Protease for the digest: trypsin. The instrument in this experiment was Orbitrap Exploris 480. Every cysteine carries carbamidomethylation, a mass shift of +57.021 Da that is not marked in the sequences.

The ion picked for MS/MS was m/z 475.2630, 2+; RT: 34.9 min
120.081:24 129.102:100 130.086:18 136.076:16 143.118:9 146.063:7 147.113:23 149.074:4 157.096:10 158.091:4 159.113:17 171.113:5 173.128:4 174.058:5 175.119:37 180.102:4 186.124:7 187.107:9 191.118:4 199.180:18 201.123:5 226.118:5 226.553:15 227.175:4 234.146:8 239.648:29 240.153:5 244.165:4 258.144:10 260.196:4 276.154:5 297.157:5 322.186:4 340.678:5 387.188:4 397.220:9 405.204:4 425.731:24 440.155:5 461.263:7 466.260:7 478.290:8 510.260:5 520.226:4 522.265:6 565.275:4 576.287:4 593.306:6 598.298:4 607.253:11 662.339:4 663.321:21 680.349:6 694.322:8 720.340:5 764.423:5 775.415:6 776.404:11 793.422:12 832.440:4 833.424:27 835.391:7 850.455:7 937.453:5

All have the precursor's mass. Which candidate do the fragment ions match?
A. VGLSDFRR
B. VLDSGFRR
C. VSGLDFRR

Option A: VGLSDFRR.

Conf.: 0.99
Fragment ions: 175.12 y1 | 478.29 y3 | 593.31 y4 | 297.16 y4++ | 680.35 y5 | 340.68 y5++ | 793.42 y6 | 397.22 y6++ | 850.46 y7 | 425.73 y7++ | 157.10 b2 | 775.42 b7 | 158.09 y1-NH3 | 461.26 y3-NH3 | 576.29 y4-NH3 | 662.34 y5-H2O | 663.32 y5-NH3 | 776.40 y6-NH3 | 832.44 y7-H2O | 833.42 y7-NH3 | 129.10 a2 | 466.26 p-H2O++ | 143.12 int(GL-CO) | 171.11 int(GL) | 173.13 int(LS-CO) | 201.12 int(LS) | 258.14 int(GLS) | 120.08 immonium F